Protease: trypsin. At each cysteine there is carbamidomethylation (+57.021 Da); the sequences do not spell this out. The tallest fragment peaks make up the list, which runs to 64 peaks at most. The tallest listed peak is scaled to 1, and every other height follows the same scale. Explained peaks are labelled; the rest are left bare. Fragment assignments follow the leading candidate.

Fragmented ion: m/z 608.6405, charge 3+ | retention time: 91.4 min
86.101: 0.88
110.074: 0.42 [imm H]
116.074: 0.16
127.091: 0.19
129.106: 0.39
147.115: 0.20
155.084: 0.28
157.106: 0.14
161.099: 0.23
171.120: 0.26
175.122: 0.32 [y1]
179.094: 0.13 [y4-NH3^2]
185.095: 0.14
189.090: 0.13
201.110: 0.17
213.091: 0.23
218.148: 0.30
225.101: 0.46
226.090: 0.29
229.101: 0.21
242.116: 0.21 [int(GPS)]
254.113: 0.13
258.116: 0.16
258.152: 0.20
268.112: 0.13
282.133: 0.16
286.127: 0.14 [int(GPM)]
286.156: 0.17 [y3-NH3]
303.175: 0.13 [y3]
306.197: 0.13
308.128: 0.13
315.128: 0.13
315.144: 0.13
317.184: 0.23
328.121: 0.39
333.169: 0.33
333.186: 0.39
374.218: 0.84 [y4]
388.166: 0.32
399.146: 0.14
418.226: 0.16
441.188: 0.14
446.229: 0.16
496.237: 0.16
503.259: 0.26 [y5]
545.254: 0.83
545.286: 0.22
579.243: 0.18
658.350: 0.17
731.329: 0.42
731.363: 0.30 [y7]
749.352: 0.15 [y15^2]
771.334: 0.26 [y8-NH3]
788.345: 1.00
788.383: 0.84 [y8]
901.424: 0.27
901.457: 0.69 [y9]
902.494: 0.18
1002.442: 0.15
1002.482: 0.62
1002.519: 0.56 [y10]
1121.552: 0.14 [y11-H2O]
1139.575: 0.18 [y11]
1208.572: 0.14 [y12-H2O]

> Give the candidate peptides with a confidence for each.
  IGVGPSSSHTIGPMEAGAR, 0.99

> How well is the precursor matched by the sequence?
The error is 0.0 ppm relative to the theoretical m/z of 608.6405.

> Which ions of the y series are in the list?
y1, y3, y4, y5, y7, y8, y9, y10, y11 and y15.

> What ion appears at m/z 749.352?
The peak at m/z 749.352 belongs to y15^2, i.e. the last 15 residues (PSSSHTIGPMEAGAR), charge 2+.

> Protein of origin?
L-serine dehydratase (sdaA, P56072, Helicobacter pylori), residues 12 to 30.